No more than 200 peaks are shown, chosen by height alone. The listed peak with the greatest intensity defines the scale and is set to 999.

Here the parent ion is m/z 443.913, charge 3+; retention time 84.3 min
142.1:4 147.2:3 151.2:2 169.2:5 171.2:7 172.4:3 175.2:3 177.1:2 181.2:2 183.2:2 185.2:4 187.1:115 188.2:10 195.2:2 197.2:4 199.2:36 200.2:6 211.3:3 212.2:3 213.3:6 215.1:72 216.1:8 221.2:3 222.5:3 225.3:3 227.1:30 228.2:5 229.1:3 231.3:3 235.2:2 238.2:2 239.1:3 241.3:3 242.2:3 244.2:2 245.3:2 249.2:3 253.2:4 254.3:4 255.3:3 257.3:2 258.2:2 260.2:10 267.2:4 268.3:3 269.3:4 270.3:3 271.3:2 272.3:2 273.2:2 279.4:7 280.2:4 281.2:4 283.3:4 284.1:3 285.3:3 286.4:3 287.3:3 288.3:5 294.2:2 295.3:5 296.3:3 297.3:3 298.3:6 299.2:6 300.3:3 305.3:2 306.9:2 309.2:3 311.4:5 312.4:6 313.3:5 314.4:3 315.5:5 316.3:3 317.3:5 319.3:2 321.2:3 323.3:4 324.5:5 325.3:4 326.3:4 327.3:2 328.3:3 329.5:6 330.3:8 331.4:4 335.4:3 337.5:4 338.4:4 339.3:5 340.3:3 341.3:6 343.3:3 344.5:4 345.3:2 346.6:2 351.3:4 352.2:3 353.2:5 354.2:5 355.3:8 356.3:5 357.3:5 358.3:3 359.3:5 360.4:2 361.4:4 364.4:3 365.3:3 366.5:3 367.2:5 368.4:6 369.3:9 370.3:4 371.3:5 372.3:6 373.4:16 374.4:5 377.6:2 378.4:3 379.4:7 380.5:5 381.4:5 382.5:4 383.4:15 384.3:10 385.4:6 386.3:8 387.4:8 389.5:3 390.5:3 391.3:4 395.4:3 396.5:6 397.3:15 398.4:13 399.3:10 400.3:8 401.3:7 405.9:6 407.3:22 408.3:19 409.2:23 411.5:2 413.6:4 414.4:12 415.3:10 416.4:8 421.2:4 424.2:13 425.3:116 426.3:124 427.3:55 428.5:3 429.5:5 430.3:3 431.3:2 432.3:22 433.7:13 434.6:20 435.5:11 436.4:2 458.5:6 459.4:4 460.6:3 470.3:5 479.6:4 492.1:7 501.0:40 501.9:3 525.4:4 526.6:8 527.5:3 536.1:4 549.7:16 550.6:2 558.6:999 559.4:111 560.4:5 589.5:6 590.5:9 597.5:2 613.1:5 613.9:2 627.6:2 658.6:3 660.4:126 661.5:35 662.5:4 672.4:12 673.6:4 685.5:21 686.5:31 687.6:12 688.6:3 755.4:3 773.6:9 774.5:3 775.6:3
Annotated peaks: {"187.1": "a(2) or y(3)²⁺", "215.1": "b(2)", "426.3": "y(4)-H2O", "501.0": "y(9)²⁺", "558.6": "y(10)²⁺"}
Rank 1: DVDEKADIALIK (0.90)
Modified residues: none
Cleavages seen: 2 of 11
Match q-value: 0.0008

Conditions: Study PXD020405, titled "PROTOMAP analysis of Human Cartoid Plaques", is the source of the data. The sample originates from Homo sapiens. Experimental condition: material: carotid atherosclerotic plaque tissue; clinical group: carotid atherosclerosis; method: SDS-PAGE in-gel tryptic digest, label-free LC-MS/MS; fraction: gel band 10. Digestion enzyme: trypsin. Fragmentation was done with CID. Expect fragment mass errors of up to 0.5 m/z.